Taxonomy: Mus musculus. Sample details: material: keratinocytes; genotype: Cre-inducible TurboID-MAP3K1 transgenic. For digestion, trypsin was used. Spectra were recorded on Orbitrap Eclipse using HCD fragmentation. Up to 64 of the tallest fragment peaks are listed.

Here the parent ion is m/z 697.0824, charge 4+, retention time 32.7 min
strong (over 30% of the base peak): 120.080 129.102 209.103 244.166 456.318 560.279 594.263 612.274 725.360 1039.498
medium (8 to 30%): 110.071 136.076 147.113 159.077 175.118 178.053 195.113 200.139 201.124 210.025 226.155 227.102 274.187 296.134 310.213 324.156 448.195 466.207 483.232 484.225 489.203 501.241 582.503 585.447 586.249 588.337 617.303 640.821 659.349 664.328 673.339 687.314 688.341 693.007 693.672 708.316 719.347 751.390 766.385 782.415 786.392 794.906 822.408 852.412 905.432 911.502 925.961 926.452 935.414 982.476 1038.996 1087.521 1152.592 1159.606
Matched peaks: {"147.113": "y1 +K", "244.166": "y2 +P", "588.337": "y5 +TDK", "911.502": "y8 +SVH", "1159.606": "y10 +TF", "673.339": "y11^2 +E[Carbamidomethyl]", "751.390": "y13^2 +GV", "794.906": "y14^2 +S", "852.412": "y15^2 +D", "925.961": "y16^2 +F", "1038.996": "y18^2 +PE", "693.007": "y18^3", "1087.521": "y19^2 +P", "725.360": "y19^3", "905.432": "y24^3", "209.103": "b2 +AH", "296.134": "b3 +S", "612.274": "b6 +STQ", "935.414": "b9 +PPE", "129.102": "y1-18", "226.155": "y2-18", "664.328": "y11-18^2", "786.392": "y14-17^2", "466.207": "b5-18", "594.263": "b6-18", "195.113": "int PP", "227.102": "int PE", "324.156": "int PPE", "586.249": "int PPEFD", "110.071": "imm H", "120.080": "imm F", "1039.498": "y18^2 M+1"}
First choice: AHSSTQPPEFDSGVE[Carbamidomethyl]TFSVHTDKPK
Assignment confidence: 55%
Next best: AHSSTQPPEFDSGVETFSVH[Carbamidomethyl]TDKPK (prob. 30%)
The doubt is over which residue is modified.
From protein: Tight junction protein 1 (Tjp1, P39447); Protein positions: 1574-1598; Taxon: Mus musculus